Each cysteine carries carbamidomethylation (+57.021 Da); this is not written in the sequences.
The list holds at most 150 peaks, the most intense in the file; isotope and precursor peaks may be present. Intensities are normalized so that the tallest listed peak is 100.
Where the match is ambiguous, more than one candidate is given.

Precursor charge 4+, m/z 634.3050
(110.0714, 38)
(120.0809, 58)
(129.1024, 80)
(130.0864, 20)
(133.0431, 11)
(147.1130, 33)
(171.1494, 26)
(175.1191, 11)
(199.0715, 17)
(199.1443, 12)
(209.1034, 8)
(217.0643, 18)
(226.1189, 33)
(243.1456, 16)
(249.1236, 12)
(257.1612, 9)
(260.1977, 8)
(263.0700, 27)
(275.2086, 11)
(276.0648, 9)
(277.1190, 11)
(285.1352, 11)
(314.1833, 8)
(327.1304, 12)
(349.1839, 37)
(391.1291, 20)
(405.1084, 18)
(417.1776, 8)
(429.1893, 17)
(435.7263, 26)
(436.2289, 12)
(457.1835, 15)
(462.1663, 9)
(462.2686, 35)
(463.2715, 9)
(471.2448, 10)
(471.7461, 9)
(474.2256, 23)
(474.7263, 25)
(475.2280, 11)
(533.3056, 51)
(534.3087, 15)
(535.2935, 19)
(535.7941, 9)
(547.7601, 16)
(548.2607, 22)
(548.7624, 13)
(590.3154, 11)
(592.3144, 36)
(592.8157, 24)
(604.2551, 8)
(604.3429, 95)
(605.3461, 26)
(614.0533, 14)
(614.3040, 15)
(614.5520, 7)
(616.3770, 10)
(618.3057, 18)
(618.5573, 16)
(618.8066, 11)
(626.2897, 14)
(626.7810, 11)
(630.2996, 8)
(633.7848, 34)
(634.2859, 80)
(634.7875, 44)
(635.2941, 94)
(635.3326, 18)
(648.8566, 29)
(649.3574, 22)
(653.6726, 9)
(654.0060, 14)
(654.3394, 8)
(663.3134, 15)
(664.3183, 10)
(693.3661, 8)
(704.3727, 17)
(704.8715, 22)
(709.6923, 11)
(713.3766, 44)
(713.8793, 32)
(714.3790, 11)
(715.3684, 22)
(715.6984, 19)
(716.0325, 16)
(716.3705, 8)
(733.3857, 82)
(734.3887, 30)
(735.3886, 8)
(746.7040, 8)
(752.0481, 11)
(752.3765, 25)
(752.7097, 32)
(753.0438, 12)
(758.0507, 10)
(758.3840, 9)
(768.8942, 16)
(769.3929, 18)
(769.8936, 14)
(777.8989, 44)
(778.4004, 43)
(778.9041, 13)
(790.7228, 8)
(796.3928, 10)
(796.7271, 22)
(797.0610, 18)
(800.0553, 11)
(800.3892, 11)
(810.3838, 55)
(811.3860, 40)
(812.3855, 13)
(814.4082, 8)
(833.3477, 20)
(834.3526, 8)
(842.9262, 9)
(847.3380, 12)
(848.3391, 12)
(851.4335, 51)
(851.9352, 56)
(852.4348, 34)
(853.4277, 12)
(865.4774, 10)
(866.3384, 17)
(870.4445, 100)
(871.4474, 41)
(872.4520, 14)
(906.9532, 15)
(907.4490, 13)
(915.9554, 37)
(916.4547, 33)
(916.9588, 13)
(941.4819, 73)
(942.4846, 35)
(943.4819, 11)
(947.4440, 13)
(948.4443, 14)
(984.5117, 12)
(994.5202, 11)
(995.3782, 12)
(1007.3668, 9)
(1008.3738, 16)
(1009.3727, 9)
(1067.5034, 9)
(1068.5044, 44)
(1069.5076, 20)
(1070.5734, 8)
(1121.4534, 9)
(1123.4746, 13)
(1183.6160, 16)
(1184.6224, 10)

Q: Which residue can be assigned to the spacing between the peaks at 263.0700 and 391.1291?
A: The gap is 128.0591, which matches glutamine (Q), residue mass 128.0586.

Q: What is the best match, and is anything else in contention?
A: M(ox)DQANKEFEELNKAHEAALSSR
Certainty: 99%
Close rivals: n/a

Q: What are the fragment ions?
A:
175.1191	y1
349.1839	y3
462.2686	y4
533.3056	y5
604.3429	y6
733.3857	y7
870.4445	y8
435.7263	y8^2
941.4819	y9
471.2448	y9^2
535.2935	y10^2
1183.6160	y11
592.3144	y11^2
648.8566	y12^2
713.3766	y13^2
777.8989	y14^2
851.4335	y15^2
915.9554	y16^2
653.6726	y17^3
715.3684	y19^3
758.0507	y20^3
796.3928	y21^3
263.0700	b2
391.1291	b3
462.1663	b4
833.3477	b7
417.1776	b7^2
704.3727	y13-H2O^2
704.8715	y13-NH3^2
768.8942	y14-H2O^2
769.3929	y14-NH3^2
842.9262	y15-NH3^2
906.9532	y16-H2O^2
199.0715	b2-CH4SO
327.1304	b3-CH4SO
618.3057	parent-CH4SO^4
209.1034	internal AH
243.1456	internal NK
249.1236	internal EF-CO
277.1190	internal EF
314.1833	internal ANK
110.0714	imm. H
120.0809	imm. F
436.2289	y8^2 iso1
463.2715	y4 iso1
471.7461	y9^2 iso1
534.3087	y5 iso1
535.7941	y10^2 iso1
592.8157	y11^2 iso1
605.3461	y6 iso1
618.5573	parent-CH4SO^4 iso1
618.8066	parent-CH4SO^4 iso2
649.3574	y12^2 iso1
654.0060	y17^3 iso1
654.3394	y17^3 iso2
713.8793	y13^2 iso1
714.3790	y13^2 iso2
715.6984	y19^3 iso1
716.0325	y19^3 iso2
716.3705	y19^3 iso3
734.3887	y7 iso1
735.3886	y7 iso2
758.3840	y20^3 iso1
769.8936	y14-NH3^2 iso1
778.4004	y14^2 iso1
778.9041	y14^2 iso2
796.7271	y21^3 iso1
797.0610	y21^3 iso2
834.3526	b7 iso1
851.9352	y15^2 iso1
852.4348	y15^2 iso2
871.4474	y8 iso1
872.4520	y8 iso2
907.4490	y16-H2O^2 iso1
916.4547	y16^2 iso1
916.9588	y16^2 iso2
942.4846	y9 iso1
943.4819	y9 iso2
1184.6224	y11 iso1